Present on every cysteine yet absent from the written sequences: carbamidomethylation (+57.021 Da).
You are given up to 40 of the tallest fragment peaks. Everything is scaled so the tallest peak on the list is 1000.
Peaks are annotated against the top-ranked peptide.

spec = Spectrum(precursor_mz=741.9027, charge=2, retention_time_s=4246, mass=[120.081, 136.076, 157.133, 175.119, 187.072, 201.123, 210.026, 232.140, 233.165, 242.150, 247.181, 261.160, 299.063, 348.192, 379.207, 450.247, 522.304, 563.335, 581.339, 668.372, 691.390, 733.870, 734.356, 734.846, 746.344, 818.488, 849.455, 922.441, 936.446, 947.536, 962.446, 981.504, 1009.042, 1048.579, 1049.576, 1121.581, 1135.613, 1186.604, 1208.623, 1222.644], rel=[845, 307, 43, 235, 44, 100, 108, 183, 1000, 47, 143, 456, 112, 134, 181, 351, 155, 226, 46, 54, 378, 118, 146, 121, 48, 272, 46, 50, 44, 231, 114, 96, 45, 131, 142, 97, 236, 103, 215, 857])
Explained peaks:
m/z 175.119: y1+ +R
m/z 232.140: y2+ +G
m/z 379.207: y3+ +F
m/z 450.247: y4+ +A
m/z 563.335: y5+ +I
m/z 691.390: y6+ +Q
m/z 947.536: y8+ +E(+14.02)L
m/z 1048.579: y9+ +T
m/z 1135.613: y10+ +S
m/z 1222.644: y11+ +S
m/z 668.372: y12++ +L
m/z 261.160: b2+ +FL
m/z 348.192: b3+ +S
m/z 233.165: a2+
m/z 201.123: int. LS
m/z 242.150: int. LQ
m/z 120.081: imm F
m/z 1049.576: y9+ isotope
Rank 1: FLSSTE(+14.02)LQIAFGR (0.30)
Neutral mass: 1481.791 Da

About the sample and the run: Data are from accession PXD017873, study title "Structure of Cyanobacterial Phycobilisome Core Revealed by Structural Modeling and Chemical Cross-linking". Species sampled: Synechocystis sp. PCC 6803 substr. GT-S. Sample details: treatment: BS3 chemical cross-linking. The protease used was trypsin. Spectrometer: Q Exactive HF.